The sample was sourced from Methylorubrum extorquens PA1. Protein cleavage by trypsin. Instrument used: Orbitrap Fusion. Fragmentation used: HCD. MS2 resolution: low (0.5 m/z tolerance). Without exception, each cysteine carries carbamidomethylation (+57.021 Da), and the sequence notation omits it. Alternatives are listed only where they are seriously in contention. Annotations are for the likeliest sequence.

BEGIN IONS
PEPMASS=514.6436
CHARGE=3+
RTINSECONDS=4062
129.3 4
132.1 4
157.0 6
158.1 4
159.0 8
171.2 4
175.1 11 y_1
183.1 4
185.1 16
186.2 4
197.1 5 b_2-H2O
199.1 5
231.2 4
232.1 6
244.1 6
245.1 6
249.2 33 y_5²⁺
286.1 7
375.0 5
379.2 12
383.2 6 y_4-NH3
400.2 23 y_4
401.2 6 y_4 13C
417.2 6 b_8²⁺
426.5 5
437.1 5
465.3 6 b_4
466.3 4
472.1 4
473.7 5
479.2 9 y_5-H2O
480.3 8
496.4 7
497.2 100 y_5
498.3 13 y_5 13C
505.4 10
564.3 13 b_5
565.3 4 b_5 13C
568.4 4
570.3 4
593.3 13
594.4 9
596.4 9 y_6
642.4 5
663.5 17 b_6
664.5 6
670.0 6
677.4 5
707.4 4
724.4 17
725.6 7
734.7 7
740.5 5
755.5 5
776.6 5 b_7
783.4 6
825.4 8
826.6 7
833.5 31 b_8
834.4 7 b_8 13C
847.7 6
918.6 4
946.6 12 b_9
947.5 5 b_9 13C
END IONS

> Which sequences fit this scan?
VDHIVVLGLVPPGAR, confident

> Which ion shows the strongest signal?
The annotation at m/z 497.2 is y_5, which stands for the last 5 residues (PPGAR), charge 1+.